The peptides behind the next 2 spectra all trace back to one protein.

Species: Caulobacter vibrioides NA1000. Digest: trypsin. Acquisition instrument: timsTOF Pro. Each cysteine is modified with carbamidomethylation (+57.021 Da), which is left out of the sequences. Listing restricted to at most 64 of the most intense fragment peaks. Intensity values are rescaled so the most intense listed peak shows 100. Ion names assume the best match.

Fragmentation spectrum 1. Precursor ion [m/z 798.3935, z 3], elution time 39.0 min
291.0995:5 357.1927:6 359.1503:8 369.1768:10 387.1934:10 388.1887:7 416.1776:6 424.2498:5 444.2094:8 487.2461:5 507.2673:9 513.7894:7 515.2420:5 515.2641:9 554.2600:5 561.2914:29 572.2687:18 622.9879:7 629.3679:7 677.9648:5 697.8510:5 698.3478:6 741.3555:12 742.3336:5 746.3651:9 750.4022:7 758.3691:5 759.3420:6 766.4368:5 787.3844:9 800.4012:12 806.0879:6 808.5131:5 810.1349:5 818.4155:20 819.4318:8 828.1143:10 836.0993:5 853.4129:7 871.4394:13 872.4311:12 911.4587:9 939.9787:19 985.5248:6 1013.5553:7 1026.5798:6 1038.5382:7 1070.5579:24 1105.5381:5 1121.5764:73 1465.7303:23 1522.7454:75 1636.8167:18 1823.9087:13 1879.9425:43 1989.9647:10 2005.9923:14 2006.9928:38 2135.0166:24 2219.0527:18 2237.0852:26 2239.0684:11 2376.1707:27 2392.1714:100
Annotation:
629.37	y7
766.44	y8 +H
1121.58	y11 +PEE
561.29	y11(2+)
697.85	y13(2+) +CI
1465.73	y14 +A
1522.75	y15 +G
818.42	y16(2+) +L
911.46	y17(2+) +W
939.98	y18(2+) +G
2006.99	y19 +Q
2237.09	y21 +TE
746.37	y21(3+)
387.19	b4
515.24	b5 +Q
572.27	b6 +G
871.44	b8 +WL
2219.05	b22
1989.96	y19-17
369.18	b4-18
554.26	b6-18
853.41	b8-18
357.19	int GWL
416.18	int TEQG
698.35	y13(2+) isotope
Ranked matches:
- GVTEQGWLGACIPEEHGGLGLGR (prob. 99%)

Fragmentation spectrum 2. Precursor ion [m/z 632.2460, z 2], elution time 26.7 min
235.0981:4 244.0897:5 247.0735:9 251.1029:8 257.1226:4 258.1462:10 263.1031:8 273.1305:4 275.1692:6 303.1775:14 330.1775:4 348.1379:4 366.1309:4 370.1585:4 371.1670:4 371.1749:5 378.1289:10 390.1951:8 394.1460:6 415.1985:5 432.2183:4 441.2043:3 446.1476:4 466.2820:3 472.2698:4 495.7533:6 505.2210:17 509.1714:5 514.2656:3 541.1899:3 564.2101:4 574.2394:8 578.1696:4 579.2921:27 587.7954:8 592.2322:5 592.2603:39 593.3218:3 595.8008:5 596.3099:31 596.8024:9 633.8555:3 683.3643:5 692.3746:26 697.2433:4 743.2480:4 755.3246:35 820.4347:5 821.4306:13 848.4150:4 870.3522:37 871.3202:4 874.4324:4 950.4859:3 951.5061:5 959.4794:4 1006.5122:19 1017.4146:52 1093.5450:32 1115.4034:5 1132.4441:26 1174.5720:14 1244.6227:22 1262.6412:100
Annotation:
275.17	y2 +QK
390.20	y3 +D
505.22	y4 +D
592.26	y5 +S
755.32	y6 +Y
870.35	y7 +D
1017.41	y8 +F
1132.44	y9 +D
247.07	b2 +MD
394.15	b3 +F
509.17	b4 +D
258.15	y2-17
574.24	y5-18
1115.40	y9-17
366.13	int DYS
378.13	int DFD
541.19	int DFDY
Ranked matches:
- MDFDYSDDQK (prob. 99%)

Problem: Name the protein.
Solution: Acyl-CoA dehydrogenase, short-chain specific (CCNA_02564, A0A0H3CA38).

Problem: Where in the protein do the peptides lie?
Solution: MDFDYSDDQK (1-10), GVTEQGWLGACIPEEHGGLGLGR (47-69).

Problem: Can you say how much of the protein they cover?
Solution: Covered residues: 33/371 (9%).